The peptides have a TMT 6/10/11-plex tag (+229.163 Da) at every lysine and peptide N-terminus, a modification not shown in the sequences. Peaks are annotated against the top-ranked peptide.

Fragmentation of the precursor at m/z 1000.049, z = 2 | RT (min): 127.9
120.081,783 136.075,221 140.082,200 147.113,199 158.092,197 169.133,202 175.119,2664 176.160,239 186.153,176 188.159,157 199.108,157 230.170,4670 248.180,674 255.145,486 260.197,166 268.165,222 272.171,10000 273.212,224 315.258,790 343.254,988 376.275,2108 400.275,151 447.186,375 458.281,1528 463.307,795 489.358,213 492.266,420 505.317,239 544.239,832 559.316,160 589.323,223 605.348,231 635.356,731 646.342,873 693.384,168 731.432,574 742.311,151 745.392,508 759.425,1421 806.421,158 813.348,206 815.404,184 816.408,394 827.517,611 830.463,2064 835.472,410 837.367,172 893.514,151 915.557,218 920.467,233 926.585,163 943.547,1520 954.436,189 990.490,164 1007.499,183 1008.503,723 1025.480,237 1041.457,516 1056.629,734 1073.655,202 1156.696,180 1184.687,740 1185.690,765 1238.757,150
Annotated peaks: immonium Y 136.08 | y1-NH3 158.09 | y1 175.12 | whole tag 230.17 | y2-NH3 255.15 | y2 272.17 | a1 315.26 | b1 343.25 | internal PAYD 447.19 | b2 458.28 | internal PPAYD 544.24 | b3 589.32 | b4 646.34 | a5 731.43 | b5 759.43 | y7 815.40 | b6 830.46 | a7 915.56 | b7 943.55 | b8 1056.63 | a9 1156.70 | b9 1184.69 | b9 13C 1185.69
Proposed sequence: LDMGLALLQPPAYDPR, 0.99
Formula: C88[13C]4H148N21[15N]O25S
Calculated mass: 1998.0811 Da
Cleavages seen: 11 of 15
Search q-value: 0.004
Protein match: GH14155p (Nepl14, Q9VCU2)
Residues the ladder does not order: P10-D14

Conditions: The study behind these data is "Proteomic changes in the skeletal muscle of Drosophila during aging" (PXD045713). Source organism: Drosophila melanogaster. Conditions of this sample: run type: fraction series; strain: w1118; material: thorax (skeletal muscle), male; mixed conditions: age 1 week and 8 weeks; fraction: 12. Enzyme used for proteolysis: trypsin. The peptide ions were fragmented by HCD; the mass spectrometer was Orbitrap Fusion.